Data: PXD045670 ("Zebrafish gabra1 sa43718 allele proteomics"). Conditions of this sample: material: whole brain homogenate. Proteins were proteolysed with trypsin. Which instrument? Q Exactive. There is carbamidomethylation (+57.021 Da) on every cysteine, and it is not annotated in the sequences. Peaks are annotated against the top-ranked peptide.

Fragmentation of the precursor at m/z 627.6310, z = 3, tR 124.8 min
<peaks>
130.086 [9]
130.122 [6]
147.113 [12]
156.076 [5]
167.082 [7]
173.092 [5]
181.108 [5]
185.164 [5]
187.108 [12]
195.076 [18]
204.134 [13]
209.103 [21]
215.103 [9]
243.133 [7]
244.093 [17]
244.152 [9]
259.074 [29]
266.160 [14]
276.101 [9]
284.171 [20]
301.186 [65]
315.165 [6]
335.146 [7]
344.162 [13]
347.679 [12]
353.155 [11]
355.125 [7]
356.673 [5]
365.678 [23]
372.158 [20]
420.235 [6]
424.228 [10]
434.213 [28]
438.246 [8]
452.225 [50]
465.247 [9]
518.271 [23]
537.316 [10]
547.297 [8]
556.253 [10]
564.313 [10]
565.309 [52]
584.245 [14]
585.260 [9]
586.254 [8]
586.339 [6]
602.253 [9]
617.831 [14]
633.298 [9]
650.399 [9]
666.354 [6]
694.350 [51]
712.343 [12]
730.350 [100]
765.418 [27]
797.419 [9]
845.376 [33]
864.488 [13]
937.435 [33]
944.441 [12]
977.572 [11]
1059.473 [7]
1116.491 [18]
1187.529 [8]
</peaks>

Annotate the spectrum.
y1-NH3 at 130.086; y1 at 147.113; a2 at 181.108; int. SV at 187.108; b2 at 209.103; int. DV at 215.103; int. IE at 243.133; int. AGD at 244.093; y2-H2O at 266.160; y2 at 284.171; int. AGSV at 315.165; b4-H2O at 335.146; b7^2 at 347.679; b4 at 353.155; y6-H2O^2 at 356.673; y6^2 at 365.678; a5 at 424.228; b5-H2O at 434.213; b5 at 452.225; y4 at 518.271; a6 at 537.316; b6-H2O at 547.297; b6 at 565.309; int. PDSFH at 584.245; y11-H2O^2 at 585.260; y5 at 633.298; a7 at 666.354; b7 at 694.350; y6-H2O at 712.343; y6 at 730.350; y7 at 845.376; b10 at 937.435; y8 at 944.441; y9 at 1059.473; y10 at 1116.491; y11 at 1187.529

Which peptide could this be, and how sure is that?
{"HAGSVIEAGDVDPDSFHK": "confident"}

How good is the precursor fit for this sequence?
+0.6 ppm, based on a calculated m/z of 627.6306.

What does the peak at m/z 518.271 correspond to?
The peak at m/z 518.271 is assigned to y4, which represents the last 4 residues (SFHK), charge 1+.

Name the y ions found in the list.
y1, y2, y4, y5, y6, y7, y8, y9, y10 and y11.